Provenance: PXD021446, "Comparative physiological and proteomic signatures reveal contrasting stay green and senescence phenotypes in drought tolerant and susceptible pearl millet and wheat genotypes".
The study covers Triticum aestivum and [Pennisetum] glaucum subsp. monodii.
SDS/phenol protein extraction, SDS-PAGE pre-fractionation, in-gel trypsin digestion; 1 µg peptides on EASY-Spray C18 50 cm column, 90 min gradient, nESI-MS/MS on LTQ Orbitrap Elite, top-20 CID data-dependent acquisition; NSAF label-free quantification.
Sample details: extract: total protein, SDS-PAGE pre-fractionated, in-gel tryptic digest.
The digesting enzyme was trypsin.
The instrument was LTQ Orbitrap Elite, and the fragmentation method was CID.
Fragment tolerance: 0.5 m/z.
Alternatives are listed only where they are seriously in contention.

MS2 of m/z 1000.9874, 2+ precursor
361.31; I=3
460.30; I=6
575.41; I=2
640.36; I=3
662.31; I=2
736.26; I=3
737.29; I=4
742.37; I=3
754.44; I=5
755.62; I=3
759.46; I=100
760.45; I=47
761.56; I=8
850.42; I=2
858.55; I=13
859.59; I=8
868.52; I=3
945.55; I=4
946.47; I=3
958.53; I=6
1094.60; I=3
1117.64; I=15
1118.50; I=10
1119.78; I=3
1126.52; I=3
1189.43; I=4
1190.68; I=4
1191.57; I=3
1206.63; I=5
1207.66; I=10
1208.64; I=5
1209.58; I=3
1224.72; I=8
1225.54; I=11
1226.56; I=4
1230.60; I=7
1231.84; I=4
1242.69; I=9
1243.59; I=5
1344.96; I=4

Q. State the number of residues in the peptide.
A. 18 residues.

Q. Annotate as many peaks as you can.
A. 361.31 = y2 +WR, 460.30 = y3 +V, 575.41 = y4 +D, 662.31 = y5 +S, 759.46 = y6 +P, 858.55 = y7 +V, 945.55 = y8 +S, 1117.64 = y10 +DG, 1230.60 = y11 +L, 1242.69 = b12, 742.37 = y6-NH3, 640.36 = b6-NH3, 754.44 = b7-NH3, 1126.52 = b11-NH3, 1224.72 = b12-H2O, 1225.54 = b12-NH3, 755.62 = b7-NH3 iso1, 760.45 = y6 iso1, 859.59 = y7 iso1, 946.47 = y8 iso1, 1118.50 = y10 iso1, 1226.56 = b12-NH3 iso1, 1243.59 = b12 iso1

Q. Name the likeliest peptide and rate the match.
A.
1) LSLDNNNLDGSVPSDVWR (firm, 99%)

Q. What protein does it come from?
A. non-specific serine/threonine protein kinase (LOC123081069, A0A3B6H4X8, Triticum aestivum), residues 323 to 340 (other genes whose proteins hold it: 4).

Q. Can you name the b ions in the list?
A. b12.

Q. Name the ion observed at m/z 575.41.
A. Peak at m/z 575.41, assigned y4: the last 4 residues (DVWR), charge 1+.

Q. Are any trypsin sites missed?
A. Missed cleavages: none.